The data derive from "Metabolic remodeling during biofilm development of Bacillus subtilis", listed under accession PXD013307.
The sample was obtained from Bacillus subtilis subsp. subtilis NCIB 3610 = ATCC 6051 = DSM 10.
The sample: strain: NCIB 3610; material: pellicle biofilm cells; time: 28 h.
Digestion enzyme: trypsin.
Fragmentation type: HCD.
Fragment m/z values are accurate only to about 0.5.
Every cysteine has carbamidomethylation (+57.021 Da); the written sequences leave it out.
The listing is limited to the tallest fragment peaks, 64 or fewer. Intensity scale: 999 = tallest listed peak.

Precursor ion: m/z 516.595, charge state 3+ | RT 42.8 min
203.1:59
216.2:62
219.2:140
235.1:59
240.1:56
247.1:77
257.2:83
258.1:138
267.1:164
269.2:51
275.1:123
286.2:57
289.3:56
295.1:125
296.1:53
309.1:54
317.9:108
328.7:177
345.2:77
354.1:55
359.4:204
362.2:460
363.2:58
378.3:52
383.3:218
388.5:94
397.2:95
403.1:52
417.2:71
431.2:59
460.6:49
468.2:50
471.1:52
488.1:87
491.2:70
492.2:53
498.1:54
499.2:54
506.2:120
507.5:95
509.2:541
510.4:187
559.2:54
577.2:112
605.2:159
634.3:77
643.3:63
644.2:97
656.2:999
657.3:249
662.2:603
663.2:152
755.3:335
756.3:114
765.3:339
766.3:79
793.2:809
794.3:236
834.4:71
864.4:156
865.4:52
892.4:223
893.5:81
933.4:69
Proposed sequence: ERYGVGMVFFSQK
Certainty: 99%
Runners-up: none close
PTMs: none; Matched intensity: 67%; Source protein: Glutamate synthase [NADPH] large chain (gltA, P39812); Residues: 89-101; Protein's organism: Bacillus subtilis; Order not shown by the fragments: E1-G4, Q12-K13
Peak identities: [(257.2, "y2-H2O+"), (258.1, "a2+ or y2-NH3+"), (275.1, "y2+"), (328.7, "y5++"), (345.2, "y3-NH3+"), (362.2, "y3+"), (363.2, "y3+ iso1"), (378.3, "y6++"), (397.2, "b7++"), (431.2, "b3-H2O+"), (488.1, "b4-H2O+"), (491.2, "y4-H2O+"), (506.2, "b4+"), (509.2, "y4+"), (510.4, "y4+ iso1"), (577.2, "a5+"), (605.2, "b5+"), (644.2, "b6-H2O+"), (656.2, "y5+"), (657.3, "y5+ iso1"), (662.2, "b6+"), (663.2, "b6+ iso1"), (755.3, "y6+"), (756.3, "y6+ iso1"), (793.2, "b7+"), (794.3, "b7+ iso1"), (892.4, "b8+"), (893.5, "b8+ iso1")]